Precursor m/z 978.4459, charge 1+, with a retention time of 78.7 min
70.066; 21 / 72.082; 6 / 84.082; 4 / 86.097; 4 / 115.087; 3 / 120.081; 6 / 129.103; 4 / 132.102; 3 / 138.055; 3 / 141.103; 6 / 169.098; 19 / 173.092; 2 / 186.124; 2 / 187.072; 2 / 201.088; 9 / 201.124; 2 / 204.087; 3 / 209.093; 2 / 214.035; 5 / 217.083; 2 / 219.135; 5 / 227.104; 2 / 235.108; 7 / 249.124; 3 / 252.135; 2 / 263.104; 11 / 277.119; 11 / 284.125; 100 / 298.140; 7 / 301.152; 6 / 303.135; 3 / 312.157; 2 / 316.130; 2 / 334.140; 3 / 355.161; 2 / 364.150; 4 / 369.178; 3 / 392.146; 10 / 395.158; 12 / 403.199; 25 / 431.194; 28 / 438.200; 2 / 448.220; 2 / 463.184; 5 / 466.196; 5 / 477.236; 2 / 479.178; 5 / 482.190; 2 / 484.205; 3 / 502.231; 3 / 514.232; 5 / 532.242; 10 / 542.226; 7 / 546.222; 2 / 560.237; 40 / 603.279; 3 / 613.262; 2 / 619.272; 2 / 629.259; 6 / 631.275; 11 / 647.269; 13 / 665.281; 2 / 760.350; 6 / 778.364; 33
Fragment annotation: immonium P at 70.066; immonium L/I at 86.097; immonium F at 120.081; y(1) at 132.102; a(2) at 173.092; b(2) at 201.088; y(2)-H2O at 201.124; y(2) at 219.135; internal-PAD at 284.125; b(3) at 298.140; internal-ADF at 334.140; internal-FES at 364.150; b(4) at 369.178; internal-DFE at 392.146; internal-PADF at 431.194; internal-ADFE at 463.184; b(5)-H2O at 466.196; y(4)-H2O at 477.236; internal-DFES at 479.178; b(5) at 484.205; internal-PADFE at 560.237; a(6) at 603.279; b(6)-H2O at 613.262; b(6) at 631.275; internal-PADFES at 647.269; y(7)-H2O at 760.350; y(7) at 778.364
Best candidate: AEPADFESL
Est. probability: 0.95
Modifications: none | Matched intensity: 63% | Protein: Probable ATP-dependent RNA helicase DDX20 (DDX20, Q9UHI6) | Position in protein: 59-67 | Species: Homo sapiens | Observed mass: 977.439 Da

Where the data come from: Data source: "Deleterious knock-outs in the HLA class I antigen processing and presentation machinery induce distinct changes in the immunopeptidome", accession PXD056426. The material is from Homo sapiens. Experimental condition: strain: HAP1; material: cultured cells; extract: HLA class I immunopeptides (W6/32 immunoprecipitation). Digestion protocol: none (no protease). Fragment spectra were generated by HCD and measured on Q Exactive HF.